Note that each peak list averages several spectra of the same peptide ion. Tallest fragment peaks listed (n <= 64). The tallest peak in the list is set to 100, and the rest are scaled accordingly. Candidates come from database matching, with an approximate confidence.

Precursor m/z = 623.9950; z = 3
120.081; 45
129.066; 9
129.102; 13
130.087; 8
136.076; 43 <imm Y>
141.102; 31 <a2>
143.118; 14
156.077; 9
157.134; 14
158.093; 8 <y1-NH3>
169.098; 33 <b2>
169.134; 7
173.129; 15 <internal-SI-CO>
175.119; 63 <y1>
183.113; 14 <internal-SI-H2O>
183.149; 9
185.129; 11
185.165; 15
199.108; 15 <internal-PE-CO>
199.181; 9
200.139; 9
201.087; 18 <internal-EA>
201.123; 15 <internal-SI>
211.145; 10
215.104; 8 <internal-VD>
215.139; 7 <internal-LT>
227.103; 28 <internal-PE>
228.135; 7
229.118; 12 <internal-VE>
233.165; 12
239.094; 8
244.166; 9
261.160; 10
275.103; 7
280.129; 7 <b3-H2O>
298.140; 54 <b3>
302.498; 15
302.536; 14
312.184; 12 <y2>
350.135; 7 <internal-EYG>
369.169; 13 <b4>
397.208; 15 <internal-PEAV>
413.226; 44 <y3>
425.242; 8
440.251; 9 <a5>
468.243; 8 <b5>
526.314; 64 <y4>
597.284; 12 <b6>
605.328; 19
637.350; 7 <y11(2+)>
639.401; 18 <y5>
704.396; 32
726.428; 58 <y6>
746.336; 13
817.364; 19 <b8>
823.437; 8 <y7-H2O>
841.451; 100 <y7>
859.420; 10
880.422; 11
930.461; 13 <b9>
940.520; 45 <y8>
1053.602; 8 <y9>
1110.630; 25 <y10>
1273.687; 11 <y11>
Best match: APEAVEYGLVDSILTHR 0.99
Chemical formula: C83H132N22O27; Bond coverage: 15 of 16; Protein match: ATP-dependent Clp protease proteolytic subunit (clpP, P0A6G7); Residues: 190-206; Organism: Escherichia coli; Stretches of unproven order: A1-P2

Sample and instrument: In terms of species, the sample is from Escherichia coli. Fragmentation was done with HCD.